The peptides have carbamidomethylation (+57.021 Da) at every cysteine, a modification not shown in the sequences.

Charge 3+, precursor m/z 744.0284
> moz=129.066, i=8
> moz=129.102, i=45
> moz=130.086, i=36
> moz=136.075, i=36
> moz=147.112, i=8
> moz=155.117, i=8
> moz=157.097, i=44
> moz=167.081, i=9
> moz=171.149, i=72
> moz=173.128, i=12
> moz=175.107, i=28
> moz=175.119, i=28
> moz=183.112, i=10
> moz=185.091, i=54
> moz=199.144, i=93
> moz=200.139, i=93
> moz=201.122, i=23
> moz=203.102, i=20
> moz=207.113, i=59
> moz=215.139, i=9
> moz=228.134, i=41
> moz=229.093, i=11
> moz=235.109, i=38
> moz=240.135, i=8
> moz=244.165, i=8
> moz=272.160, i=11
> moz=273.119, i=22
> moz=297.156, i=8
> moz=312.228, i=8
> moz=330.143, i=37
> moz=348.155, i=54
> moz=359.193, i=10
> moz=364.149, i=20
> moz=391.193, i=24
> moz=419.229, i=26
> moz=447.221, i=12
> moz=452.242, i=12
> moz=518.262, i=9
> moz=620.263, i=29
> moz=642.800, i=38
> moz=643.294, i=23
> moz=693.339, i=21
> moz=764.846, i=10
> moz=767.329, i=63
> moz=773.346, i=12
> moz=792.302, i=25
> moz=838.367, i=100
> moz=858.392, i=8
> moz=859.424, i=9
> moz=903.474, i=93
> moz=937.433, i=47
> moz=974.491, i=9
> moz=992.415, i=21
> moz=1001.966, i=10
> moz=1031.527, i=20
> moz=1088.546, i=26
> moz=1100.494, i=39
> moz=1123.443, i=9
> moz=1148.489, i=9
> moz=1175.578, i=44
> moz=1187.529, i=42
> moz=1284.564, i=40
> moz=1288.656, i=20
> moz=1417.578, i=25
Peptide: NLSTVAVKGPDCEVNDEVQR [fairly high]
Modifications: only the fixed ones
Matched intensity: 14%
Bonds covered: 7 of 19
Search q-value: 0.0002
From protein: DJ-1/PfpI domain-containing protein (TRIADDRAFT_28263, B3S2W2)
Protein positions: 95-114
What each peak is:
y(1)	175.119
y(7)	859.424
y(9)	1148.489
y(12)	1417.578
y(13)^2	773.346
y(15)^2	858.392
y(18)^2	1001.966
b(2)	228.134
y(13)-NH3^2	764.846
b(3)-H2O	297.156
a(2)	200.139
Probably co-isolated: VVLSGGAPLSTETQK [z=2] - y(1) 147.112, b(2) 199.144, y(6) 693.339, y(8) 903.474, y(10) 1031.527, y(11) 1088.546, y(12) 1175.578, y(13) 1288.656

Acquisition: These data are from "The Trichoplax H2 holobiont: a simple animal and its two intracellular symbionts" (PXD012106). Derived from Trichoplax sp. H2. The protein sample was treated with trypsin for digestion. These are HCD spectra acquired on Q Exactive.